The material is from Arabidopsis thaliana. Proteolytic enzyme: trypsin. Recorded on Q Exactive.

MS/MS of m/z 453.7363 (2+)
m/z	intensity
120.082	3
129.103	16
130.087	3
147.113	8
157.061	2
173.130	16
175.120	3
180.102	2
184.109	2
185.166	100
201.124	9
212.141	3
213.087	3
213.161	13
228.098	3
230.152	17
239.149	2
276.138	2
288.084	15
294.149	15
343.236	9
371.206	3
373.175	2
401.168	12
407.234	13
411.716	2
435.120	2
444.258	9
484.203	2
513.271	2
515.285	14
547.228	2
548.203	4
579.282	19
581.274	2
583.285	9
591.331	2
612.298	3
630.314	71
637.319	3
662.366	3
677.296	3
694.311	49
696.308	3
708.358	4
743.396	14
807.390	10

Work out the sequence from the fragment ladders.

Converting the precursor at m/z 453.7363 (2+) to neutral mass gives 905.458 Da.

Starting from water plus a proton (19.018), the y series reads from the C-terminus:
y1 147.113: +128.095 = K
y2 294.149: +147.036 = M(+15.99)
y3 407.234: +113.085 = L/I
y5 579.282: +172.048 = tentatively D + G, order unknown
y6 694.311: +115.029 = D
y7 807.390: +113.079 = L/I
Mass difference, last y ion to MH+: 99.08 = V

Putting the steps together: VLD<172.048>LM(ox)K. This is not a full sequence. I and L are not distinguished.

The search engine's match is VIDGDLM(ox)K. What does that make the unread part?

The gap of 172.048 is GD, calculated 172.048.
Peptide mass: 905.453 Da (calculated).

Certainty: 0.99
Fragment annotation: a2 185.166; y6-CH4SO 630.314; y6 694.311; y5 579.282; y2-CH4SO 230.152; y1-H2O 129.103; int DGD 288.084; y2 294.149; y7-CH4SO 743.396; y5-CH4SO 515.285; b2 213.161; y3 407.234; int IDGD 401.168; y7 807.390; y3-CH4SO 343.236; y1 147.113; y1-NH3 130.087; y2-H2O 276.138